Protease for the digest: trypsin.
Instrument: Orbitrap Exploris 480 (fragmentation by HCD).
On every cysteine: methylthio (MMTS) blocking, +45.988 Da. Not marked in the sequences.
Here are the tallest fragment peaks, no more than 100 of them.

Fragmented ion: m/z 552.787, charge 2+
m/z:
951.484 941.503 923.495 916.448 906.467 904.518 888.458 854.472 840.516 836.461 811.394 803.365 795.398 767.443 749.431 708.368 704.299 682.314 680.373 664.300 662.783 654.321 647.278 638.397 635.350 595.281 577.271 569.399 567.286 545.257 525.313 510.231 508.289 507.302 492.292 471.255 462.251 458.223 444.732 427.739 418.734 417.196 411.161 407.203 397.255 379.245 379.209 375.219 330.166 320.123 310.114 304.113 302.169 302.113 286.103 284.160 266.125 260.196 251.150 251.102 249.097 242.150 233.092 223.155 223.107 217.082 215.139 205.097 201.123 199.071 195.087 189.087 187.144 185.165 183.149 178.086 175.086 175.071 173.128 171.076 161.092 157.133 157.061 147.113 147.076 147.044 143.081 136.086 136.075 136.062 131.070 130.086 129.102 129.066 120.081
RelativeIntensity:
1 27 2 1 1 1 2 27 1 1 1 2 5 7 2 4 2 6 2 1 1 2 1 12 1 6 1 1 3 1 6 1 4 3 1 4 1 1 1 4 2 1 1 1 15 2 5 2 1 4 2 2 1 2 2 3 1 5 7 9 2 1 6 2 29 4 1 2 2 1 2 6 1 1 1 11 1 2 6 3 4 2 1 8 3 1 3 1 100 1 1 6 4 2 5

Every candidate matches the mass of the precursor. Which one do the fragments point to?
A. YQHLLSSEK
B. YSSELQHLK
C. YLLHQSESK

B. The matched b and y ions number 3 for A, 11 for B and 3 for C.

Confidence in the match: confident, 99%
Peak annotations:
y1: 147.113
y2: 260.196
y3: 397.255
y4: 525.313
y5: 638.397
y6: 767.443
y7: 854.472
y7++: 427.739
y8: 941.503
y8++: 471.255
b2: 251.102
y1-H2O: 129.102
y1-NH3: 130.086
y3-H2O: 379.245
y4-H2O: 507.302
y4-NH3: 508.289
y6-H2O: 749.431
y6-H2O++: 375.219
y7-H2O: 836.461
y7-H2O++: 418.734
y8-H2O: 923.495
y8-H2O++: 462.251
b2-H2O: 233.092
b3-H2O: 320.123
a2: 223.107
int. SS-CO: 147.076
int. SS-H2O: 157.061
int. SS: 175.071
int. SE-CO: 189.087
int. SE-H2O: 199.071
int. SE: 217.082
int. HL-CO: 223.155
int. LQ: 242.150
int. HL: 251.150
int. QH: 266.125
int. SSE-H2O: 286.103
int. SSE: 304.113
int. SEL: 330.166
int. LQH: 379.209
int. SSEL: 417.196
int. SELQ: 458.223
int. LQHL: 492.292
immonium Y: 136.075